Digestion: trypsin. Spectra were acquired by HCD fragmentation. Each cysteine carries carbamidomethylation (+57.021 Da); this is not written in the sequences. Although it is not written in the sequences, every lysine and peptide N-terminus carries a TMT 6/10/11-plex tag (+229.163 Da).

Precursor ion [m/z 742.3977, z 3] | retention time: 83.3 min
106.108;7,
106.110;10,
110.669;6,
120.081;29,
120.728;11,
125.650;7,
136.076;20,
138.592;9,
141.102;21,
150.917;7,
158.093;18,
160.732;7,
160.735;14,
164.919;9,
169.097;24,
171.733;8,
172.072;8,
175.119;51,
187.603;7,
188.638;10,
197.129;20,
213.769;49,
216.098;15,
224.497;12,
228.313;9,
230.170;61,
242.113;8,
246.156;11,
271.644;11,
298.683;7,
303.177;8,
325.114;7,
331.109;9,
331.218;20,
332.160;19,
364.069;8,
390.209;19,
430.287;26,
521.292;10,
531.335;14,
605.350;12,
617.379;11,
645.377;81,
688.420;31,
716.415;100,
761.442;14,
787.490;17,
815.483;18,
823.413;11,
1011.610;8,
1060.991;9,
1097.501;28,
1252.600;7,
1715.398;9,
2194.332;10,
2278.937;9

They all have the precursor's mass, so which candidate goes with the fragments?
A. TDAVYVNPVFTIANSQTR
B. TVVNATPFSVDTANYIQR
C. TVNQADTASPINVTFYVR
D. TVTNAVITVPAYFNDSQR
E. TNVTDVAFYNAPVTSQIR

Best fit: D
b and y ions matched to peaks: 2 for A, 5 for B, 3 for C, 10 for D and 3 for E.

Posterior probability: 0.99
Fragment annotation: 175.119 y(1), 303.177 y(2), 390.209 y(3), 1097.501 y(9), 331.218 b(1), 430.287 b(2), 531.335 b(3), 645.377 b(4), 716.415 b(5), 815.483 b(6), 158.093 y(1)-NH3, 1011.610 b(8)-H2O, 617.379 a(4), 688.420 a(5), 787.490 a(6), 141.102 PA-CO internal, 169.097 PA internal, 197.129 VP internal, 216.098 TN internal, 332.160 PAY internal, 120.081 imm F, 136.076 imm Y, 230.170 tag ion